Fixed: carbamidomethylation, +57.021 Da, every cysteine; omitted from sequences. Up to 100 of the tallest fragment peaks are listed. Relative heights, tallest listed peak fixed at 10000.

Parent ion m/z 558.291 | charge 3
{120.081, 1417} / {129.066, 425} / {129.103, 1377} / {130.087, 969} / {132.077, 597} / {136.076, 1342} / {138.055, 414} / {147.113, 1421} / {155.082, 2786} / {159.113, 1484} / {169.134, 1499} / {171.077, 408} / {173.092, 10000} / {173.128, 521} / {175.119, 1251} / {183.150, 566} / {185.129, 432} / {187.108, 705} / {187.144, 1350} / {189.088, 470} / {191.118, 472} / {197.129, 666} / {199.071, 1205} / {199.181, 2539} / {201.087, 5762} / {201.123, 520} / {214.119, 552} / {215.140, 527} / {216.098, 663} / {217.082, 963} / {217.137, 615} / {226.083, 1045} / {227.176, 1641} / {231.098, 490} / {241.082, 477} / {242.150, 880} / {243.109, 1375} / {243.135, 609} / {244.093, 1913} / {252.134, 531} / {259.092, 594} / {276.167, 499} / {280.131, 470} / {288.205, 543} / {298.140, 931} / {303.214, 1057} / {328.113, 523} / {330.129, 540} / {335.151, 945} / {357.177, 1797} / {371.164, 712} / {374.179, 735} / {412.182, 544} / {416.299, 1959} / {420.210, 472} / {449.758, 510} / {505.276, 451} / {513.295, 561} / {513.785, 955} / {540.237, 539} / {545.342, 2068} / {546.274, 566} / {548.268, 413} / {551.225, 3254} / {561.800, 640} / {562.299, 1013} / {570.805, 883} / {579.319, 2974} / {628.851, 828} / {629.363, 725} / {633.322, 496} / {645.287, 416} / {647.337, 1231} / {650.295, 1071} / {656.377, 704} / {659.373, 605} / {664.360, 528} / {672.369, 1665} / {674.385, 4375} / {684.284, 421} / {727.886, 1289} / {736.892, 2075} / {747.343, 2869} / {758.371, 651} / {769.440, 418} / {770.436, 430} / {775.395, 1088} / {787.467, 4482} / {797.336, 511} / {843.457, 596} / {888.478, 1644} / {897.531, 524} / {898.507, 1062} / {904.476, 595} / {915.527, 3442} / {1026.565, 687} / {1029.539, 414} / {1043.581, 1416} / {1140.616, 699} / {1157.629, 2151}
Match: AEESVNQQLEELRK
Conf.: 0.99
Lower-ranked matches: none in contention
PTMs: none | Theoretical neutral mass: 1671.8428 Da | Matched intensity: 55% | Bonds covered: 12 of 13 | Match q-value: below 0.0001 | Measured neutral mass: 1671.851 Da | Residues whose order the peaks leave open: A1-E2
Fragment matches:
* 173.092 = a2
* 201.087 = b2
* 787.467 = y6
* 674.385 = y5
* 915.527 = y7
* 579.319 = y9++
* 1157.629 = y9
* 736.892 = y12++
* 545.342 = y4
* 416.299 = y3
* 672.369 = y11++
* 159.113 = internal SV-CO
* 147.113 = y1
* 1043.581 = y8
* 129.103 = y1-H2O
* 243.109 = internal NQ
* 727.886 = y12-H2O++
* 199.071 = internal ES-H2O
* 898.507 = y7-NH3
* 303.214 = y2
* 130.087 = y1-NH3
* 217.082 = internal ES
* 513.785 = y8-NH3++
* 570.805 = y9-NH3++
* 242.150 = internal QL
* 628.851 = y10++
* 187.108 = internal SV
* 656.377 = y5-H2O
* 1026.565 = y8-NH3
* 243.135 = internal LE
* 259.092 = internal EE
* 513.295 = y8-H2O++
* 214.119 = internal VN
* 330.129 = b3
* 215.140 = internal LE-CO
* 449.758 = y7-NH3++
* 231.098 = internal EE-CO
* 241.082 = internal EE-H2O
* 189.088 = internal ES-CO
* 770.436 = y6-NH3
Looks chimeric with: LLLQVQDASK (2+, m/z 557.83): b2 227.176, y4 420.210, y5 548.268, y6 647.337, y7 775.395, y8 888.478

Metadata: The proteins were cleaved with trypsin. Fragmentation was done with HCD.